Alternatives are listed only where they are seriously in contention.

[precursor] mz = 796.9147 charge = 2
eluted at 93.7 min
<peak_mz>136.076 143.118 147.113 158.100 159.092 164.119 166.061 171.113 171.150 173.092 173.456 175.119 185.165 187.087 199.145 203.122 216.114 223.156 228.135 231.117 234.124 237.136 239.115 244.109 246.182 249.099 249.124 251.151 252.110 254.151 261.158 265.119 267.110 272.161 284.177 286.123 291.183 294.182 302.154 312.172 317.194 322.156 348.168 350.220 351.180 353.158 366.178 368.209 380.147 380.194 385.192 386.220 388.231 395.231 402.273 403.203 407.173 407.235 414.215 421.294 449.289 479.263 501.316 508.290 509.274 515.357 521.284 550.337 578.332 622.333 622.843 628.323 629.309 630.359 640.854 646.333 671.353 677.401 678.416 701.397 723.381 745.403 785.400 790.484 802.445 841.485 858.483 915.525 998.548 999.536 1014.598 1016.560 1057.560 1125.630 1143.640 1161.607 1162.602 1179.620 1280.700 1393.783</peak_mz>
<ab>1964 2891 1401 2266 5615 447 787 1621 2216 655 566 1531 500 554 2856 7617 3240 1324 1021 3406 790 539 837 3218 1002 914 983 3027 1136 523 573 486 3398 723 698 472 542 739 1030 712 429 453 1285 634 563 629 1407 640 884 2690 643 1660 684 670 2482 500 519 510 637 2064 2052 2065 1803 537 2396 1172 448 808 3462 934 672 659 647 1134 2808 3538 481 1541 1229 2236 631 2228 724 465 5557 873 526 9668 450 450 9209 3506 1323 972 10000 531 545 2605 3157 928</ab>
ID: GIGWYTGIVHNTFK [0.99]
Mods: none
Calculated mass: 1591.8147 Da
Matched intensity: 23%
Protein match: Fusobacterium outer membrane protein family (HMPREF0397_1154, D5RD69)
Protein positions: 1717-1730
Precursor neutral mass: 1591.815 Da
Residues whose order the peaks leave open: G1-I2, T6-G7
Fragment ions: 136.08 is Y immonium, 143.12 is a2+, 147.11 is y1+, 159.09 is W immonium, 171.11 is b2+, 228.14 is b3+, 254.15 is int. TGI-H2O, 272.16 is int. TGI, 294.18 is y2+, 350.22 is int. IVH, 351.18 is int. VHN, 353.16 is int. HNT, 386.22 is a4+, 395.23 is y3+, 407.17 is int. GWY, 414.22 is b4+, 509.27 is y4+, 628.32 is y5-H2O+, 629.31 is y5-NH3+, 646.33 is y5+, 745.40 is y6+, 858.48 is y7+, 998.55 is y9-H2O+, 999.54 is y9-NH3+, 1016.56 is y9+, 1161.61 is y10-H2O+, 1162.60 is y10-NH3+, 1179.62 is y10+
Probably mixed in: VVLHEVLTAELAAAR [z=2] - 175.12 is y1+, 199.15 is b2+, 317.19 is y3+, 388.23 is y4+, 449.29 is b4+, 501.32 is y5+, 578.33 is b5+, 630.36 is y6+, 677.40 is b6+, 701.40 is y7+, 790.48 is b7+, 802.45 is y8+, 915.53 is y9+, 1014.60 is y10+, 1143.64 is y11+, 1280.70 is y12+, 1393.78 is y13+

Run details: Species of origin: Fusobacterium nucleatum subsp. nucleatum ATCC 23726. Digestion enzyme: trypsin. Instrument: Orbitrap Fusion, HCD.